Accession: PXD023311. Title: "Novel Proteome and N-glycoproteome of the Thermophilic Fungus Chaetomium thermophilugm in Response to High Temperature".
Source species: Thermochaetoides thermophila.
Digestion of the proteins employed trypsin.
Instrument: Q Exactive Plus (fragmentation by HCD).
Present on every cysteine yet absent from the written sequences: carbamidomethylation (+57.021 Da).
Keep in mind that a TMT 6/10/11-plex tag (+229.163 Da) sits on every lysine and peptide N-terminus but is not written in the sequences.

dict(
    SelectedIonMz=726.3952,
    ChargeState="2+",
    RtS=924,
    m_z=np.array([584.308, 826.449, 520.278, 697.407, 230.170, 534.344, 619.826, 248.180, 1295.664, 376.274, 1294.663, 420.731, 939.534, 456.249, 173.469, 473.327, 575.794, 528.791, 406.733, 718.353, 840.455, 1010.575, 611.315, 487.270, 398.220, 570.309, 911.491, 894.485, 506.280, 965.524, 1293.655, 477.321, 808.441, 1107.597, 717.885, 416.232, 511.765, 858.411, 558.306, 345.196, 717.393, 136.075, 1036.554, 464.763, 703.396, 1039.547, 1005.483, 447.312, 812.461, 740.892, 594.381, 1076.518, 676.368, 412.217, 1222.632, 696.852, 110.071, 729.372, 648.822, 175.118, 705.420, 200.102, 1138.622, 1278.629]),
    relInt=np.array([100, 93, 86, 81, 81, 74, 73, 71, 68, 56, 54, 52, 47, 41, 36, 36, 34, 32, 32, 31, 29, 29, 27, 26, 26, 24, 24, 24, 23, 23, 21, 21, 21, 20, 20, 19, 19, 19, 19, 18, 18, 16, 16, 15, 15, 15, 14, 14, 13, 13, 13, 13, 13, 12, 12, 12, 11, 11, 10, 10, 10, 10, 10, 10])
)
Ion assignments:
376.274 → y1+
447.312 → y2+
594.381 → y3+
894.485 → y6+
965.524 → y7+
1036.554 → y8+
1107.597 → y9+
345.196 → b1+
416.232 → b2+
487.270 → b3+
558.306 → b4+
729.372 → b6+
858.411 → b7+
1005.483 → b8+
1076.518 → b9+
398.220 → b2-H2O+
717.393 → p-H2O++
717.885 → p-NH3++
230.170 → cleaved tag
Peptide matches:
1) DAAAGNEFAK (confidence 0.99)
PTMs: only the fixed ones; Formula: C58[13C]8H104N14[15N]2O20; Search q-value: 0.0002; From protein: DNA-directed RNA polymerase (CTHT_0035550, G0S6Z1); Neutral mass: 1450.776 Da; Residues the ladder does not order: G5-N6